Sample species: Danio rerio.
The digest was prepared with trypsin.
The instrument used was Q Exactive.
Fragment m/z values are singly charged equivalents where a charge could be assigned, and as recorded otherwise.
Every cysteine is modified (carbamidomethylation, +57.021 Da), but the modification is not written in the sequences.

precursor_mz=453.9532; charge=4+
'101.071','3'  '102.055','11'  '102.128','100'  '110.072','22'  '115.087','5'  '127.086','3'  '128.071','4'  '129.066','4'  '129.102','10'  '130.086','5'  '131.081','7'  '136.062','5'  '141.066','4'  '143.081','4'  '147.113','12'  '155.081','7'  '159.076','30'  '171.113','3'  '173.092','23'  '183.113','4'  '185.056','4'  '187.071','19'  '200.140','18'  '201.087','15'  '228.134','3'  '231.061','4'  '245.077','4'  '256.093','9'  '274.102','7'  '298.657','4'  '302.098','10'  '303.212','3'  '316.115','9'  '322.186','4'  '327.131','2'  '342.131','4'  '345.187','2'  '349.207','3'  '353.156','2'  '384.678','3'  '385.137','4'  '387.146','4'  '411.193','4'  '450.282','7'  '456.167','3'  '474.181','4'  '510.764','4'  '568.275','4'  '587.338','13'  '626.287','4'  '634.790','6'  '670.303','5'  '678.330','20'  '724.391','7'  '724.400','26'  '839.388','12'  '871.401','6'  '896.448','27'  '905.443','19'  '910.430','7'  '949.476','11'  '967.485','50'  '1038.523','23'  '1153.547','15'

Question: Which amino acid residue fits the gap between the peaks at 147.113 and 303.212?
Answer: For a gap of 156.099, the match is arginine (R), with residue mass 156.101.

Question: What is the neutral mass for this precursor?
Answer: Subtract 1.00728 from the m/z and multiply the result by 4: 1811.784 Da.

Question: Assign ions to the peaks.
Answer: y8 (967.485); internal AS (159.076); y7 (896.448); y5 (724.400); y9 (1038.523); a2 (173.092); immonium H (110.072); internal DA (187.071); y10 (1153.547); b2 (201.087); y4 (587.338); y1 (147.113); y8-H2O (949.476); immonium E (102.055); y1-H2O (129.102); internal ADD (302.098); b3 (316.115); internal DAS-H2O (256.093); y3 (450.282); internal DAS (274.102); internal AS-CO (131.081); y11^2+ (634.790); y1-NH3 (130.086); y12^2+ (670.303); internal AA-CO (115.087); internal ED (245.077); internal AG (129.066); internal AS-H2O (141.066); b4 (387.146); internal AA (143.081); y10-H2O^2+ (568.275); internal DD (231.061); b5 (474.181); y9-H2O^2+ (510.764); y2 (303.212); internal AG-CO (101.071); b5-H2O (456.167)

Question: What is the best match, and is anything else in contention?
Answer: AEDASADDAAGDHHFRK
Estimated confidence: high, 99%
Alternative assignments: none close

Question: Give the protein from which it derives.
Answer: SERPINE1 mRNA-binding protein 1 isoform X1 (serbp1a, F1Q5Q3), residues 308 to 324.

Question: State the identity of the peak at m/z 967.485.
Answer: It is y8 at m/z 967.485: the last 8 residues (AGDHHFRK), charge 1+.

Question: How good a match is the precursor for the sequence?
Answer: By calculation the m/z is 453.9529, which means an error of +0.8 ppm.

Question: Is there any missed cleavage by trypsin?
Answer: Missed sites: 1, after R16.